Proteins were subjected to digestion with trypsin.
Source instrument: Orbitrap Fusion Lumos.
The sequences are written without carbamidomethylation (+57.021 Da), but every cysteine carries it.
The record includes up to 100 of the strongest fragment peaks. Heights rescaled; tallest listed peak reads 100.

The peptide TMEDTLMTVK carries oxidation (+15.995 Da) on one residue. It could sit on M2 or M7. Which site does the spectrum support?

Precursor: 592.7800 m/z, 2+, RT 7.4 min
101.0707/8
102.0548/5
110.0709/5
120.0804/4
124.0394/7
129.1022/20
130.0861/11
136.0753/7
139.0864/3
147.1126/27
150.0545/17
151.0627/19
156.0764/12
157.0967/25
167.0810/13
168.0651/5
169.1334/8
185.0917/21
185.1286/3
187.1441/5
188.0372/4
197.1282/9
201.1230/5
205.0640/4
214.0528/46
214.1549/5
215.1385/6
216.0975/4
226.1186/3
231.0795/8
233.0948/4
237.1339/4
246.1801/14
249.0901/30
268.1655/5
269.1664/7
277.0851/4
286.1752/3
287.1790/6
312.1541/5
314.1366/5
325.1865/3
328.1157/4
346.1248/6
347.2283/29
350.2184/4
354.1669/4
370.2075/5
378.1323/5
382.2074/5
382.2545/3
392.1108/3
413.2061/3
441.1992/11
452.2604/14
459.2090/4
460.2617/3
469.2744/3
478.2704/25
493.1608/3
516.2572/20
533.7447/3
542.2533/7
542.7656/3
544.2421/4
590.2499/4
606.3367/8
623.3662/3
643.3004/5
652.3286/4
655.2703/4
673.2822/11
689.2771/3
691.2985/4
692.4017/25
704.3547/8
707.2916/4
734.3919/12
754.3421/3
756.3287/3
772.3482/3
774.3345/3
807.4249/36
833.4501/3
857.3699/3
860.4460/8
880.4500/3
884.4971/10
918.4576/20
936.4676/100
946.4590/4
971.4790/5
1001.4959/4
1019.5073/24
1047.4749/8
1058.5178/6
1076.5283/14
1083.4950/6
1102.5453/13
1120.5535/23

Localization to M2 is in line with b2 at 249.0901, y7 at 807.4249 and y8 at 936.4676; localization to M7 is not. Result: site M2, TM[Oxidation]EDTLMTVK.

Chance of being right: 0.99
Ion assignments:
- y8, 936.47
- y7, 807.42
- b2, 249.09
- y3, 347.23
- y1, 147.11
- y4, 478.27
- y6, 692.40
- y9-CH4SO, 1019.51
- b2-CH4SO, 185.09
- y8-H2O, 918.46
- y1-H2O, 129.10
- y2, 246.18
- y1-NH3, 130.09
- b2-H2O, 231.08
- y9 2+, 542.25
- y9, 1083.50
- y5-H2O 2+, 287.18
- internal EDT, 346.12
- b3, 378.13
- b3-CH4SO, 314.14
- immonium E, 102.05
- b6, 707.29
- internal EDT-H2O, 328.12
- internal EDTL, 459.21
- b4, 493.16
- y4-H2O, 460.26
- b6-H2O, 689.28
- y9-NH3 2+, 533.74
- internal M[Oxidation]ED, 392.11
- b7-CH4SO, 774.33